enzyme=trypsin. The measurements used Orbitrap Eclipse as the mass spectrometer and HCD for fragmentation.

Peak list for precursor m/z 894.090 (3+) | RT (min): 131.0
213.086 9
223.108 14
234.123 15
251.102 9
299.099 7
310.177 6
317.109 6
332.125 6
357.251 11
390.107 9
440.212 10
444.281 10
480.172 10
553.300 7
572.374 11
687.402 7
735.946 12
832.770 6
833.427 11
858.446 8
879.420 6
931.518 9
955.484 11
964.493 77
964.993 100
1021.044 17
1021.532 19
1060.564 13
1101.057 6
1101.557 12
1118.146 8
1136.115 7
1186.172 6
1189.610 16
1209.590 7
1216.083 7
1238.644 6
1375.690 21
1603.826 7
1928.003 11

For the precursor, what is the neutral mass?
2679.248 Da = 3 × (m/z − 1.00728).

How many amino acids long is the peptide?
Residues: 22.

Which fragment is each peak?
357.251,y3 +PIK
444.281,y4 +S
572.374,y5 +K
687.402,y6 +D
931.518,y8 +ML
1060.564,y9 +E
1189.610,y10 +E
1375.690,y11 +W
858.446,y14^2+ +LNL
1928.003,y16 +PD
964.493,y16^2+
1021.044,y17^2+ +L
1101.057,y18^2+ +C[Carbamidomethyl]
251.102,b2 +YS
480.172,b4 +ND
955.484,y16-H2O^2+
223.108,a2
213.086,int. PD
299.099,int. SND-H2O
317.109,int. SND
390.107,int. NDC[Carbamidomethyl]
440.212,int. PDLN
553.300,int. PDLNL
964.993,y16^2+ isotope
1101.557,y18^2+ isotope

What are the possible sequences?
YSNDC[Carbamidomethyl]LPDLNLWEEMLDKSPIK
P(correct): 0.99

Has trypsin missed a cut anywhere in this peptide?
Yes, 1; the enzyme did not cut after K18.